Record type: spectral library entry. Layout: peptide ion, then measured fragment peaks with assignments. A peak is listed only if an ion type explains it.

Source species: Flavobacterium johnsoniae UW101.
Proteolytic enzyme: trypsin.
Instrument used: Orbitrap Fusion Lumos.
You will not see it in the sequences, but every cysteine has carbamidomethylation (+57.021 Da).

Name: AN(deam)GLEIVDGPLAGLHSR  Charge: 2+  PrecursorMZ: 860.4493
143.117 6 internal-GL-CO
171.112 6 internal-GL
175.117 4 y1
187.070 5 b2
215.138 4 internal-LE-CO
243.133 7 internal-LE
244.091 15 b3
262.149 4 y2
286.138 5 internal-N(deam)GL
300.154 8 internal-GLE
329.180 16 a4
339.165 3 b4-H2O
357.175 6 b4
382.181 4 y3-NH3
383.190 2 internal-DGPL
399.208 5 y3
415.180 9 internal-N(deam)GLE
458.222 8 a5
468.206 10 b5-H2O
486.217 10 b5
512.293 2 y4
552.286 2 y5-NH3
569.312 11 y5
571.305 4 a6
599.297 2 b6
640.348 9 y6
833.460 2 y8-NH3
850.484 16 y8
889.496 4 y9-H2O
890.480 6 y9-NH3
907.505 100 y9
1004.519 4 y10-H2O
1005.506 4 y10-NH3
1022.530 45 y10
1103.587 4 y11-H2O
1121.598 43 y11
1234.681 18 y12
1345.716 3 y13-H2O
1363.723 11 y13
Chance of being right: 98%

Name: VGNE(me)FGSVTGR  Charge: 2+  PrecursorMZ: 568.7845
120.080 4 imm F
129.101 5 a2
157.096 7 b2
158.091 2 y1-NH3
172.070 3 internal-GN
175.118 5 y1
230.112 11 internal-NE(me)-CO
232.139 6 y2
258.107 7 internal-NE(me)
271.138 27 b3
315.128 11 internal-GNE(me)
316.160 6 y3-NH3
333.187 12 y3
345.174 2 internal-GSVT
386.202 8 a4
405.175 2 internal-NE(me)F
414.196 7 b4
424.714 2 y8-H2O^2
432.254 10 y4
462.196 2 internal-GNE(me)F
519.285 13 y5
558.297 3 y6-H2O
559.284 2 y6-NH3
576.307 100 y6
705.363 3 y7-H2O
706.353 2 y7-NH3
723.374 91 y7
866.431 23 y8
980.474 7 y9
1020.468 8 y10-NH3
1037.494 28 y10
Chance of being right: 90%

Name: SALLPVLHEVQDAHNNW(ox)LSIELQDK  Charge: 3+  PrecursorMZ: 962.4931
159.076 32 b2
244.165 12 a3
262.138 24 y2
272.159 100 b3
310.212 15 internal-LPV
312.154 11 internal-SIE-H2O
330.165 11 internal-SIE
372.186 15 y3-H2O
373.171 17 y3-NH3
380.192 8 internal-LHE
390.196 18 y3
447.269 16 internal-PVLH
503.280 29 y4
576.310 22 internal-PVLHE
632.322 15 y5
675.377 12 internal-PVLHEV
745.407 11 y6
832.438 18 y7
945.523 9 y8
1129.581 18 y9-H2O
1147.594 9 y9
1261.635 10 y10
1375.676 10 y11
Chance of being right: 90%